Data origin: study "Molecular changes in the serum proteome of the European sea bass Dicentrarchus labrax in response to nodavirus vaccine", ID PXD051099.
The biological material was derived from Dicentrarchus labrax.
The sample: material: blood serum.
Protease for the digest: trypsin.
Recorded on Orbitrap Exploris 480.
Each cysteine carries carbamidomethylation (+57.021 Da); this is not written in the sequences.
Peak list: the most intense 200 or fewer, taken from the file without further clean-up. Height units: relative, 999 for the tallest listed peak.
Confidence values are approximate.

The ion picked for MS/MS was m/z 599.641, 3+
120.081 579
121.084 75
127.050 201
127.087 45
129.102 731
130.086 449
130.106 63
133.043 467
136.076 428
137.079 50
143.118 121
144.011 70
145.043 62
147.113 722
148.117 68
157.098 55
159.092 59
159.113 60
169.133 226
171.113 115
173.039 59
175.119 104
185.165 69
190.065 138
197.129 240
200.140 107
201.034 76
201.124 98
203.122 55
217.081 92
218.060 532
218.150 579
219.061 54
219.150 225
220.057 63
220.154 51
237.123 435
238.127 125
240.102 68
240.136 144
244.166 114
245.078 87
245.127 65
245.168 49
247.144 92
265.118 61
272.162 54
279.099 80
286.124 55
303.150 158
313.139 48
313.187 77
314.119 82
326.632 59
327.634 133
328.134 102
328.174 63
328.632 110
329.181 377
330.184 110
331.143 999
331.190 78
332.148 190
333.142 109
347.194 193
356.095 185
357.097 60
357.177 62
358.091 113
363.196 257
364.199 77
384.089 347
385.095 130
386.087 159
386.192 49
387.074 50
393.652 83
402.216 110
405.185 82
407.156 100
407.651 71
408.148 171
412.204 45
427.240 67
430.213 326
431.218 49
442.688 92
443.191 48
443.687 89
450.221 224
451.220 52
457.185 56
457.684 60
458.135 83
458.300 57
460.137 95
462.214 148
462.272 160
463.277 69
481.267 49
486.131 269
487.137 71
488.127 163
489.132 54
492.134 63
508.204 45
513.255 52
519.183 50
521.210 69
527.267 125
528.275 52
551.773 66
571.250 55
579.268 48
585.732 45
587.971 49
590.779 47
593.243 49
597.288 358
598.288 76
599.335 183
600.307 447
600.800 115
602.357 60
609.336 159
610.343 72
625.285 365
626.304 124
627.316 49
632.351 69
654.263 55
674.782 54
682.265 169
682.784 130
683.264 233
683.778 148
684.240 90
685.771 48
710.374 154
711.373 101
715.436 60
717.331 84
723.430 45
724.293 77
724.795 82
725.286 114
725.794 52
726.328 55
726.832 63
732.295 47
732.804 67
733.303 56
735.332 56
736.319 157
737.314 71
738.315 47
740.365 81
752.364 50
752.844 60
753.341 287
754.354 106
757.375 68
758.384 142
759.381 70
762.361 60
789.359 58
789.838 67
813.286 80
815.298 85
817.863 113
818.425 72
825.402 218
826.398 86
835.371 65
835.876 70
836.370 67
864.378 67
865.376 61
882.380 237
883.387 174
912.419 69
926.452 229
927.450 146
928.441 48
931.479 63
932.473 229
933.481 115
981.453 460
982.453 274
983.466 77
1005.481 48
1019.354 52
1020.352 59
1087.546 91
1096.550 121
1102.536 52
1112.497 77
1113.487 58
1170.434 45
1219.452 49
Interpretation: EKLQAMGLTDLFSSEK
Reliability: almost certain
Mods: none; Elemental formula: C78H129N19O27S; Intensity explained: 19%; Bonds covered: 8 of 15; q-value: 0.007; Protein match: Antithrombin-III (serpinc1, A0A8P4GC31); Protein's organism: Dicentrarchus labrax; Neutral mass: 1795.901 Da; Order not fixed by the main ion series: E1-M6, S13-E15
What each peak is:
147.113,y1
450.221,y4
597.288,y5
710.374,y6
825.402,y7
926.452,y8
1096.550,y10
758.384,b7
1087.546,b10
129.102,y1-18
130.086,y1-17
240.136,b2-18
427.240,b8-18(2+)
120.081,imm. F
121.084,imm. F isotope
130.106,y1-18 isotope
148.117,y1 isotope
598.288,y5 isotope
711.373,y6 isotope
759.381,b7 isotope
826.398,y7 isotope
927.450,y8 isotope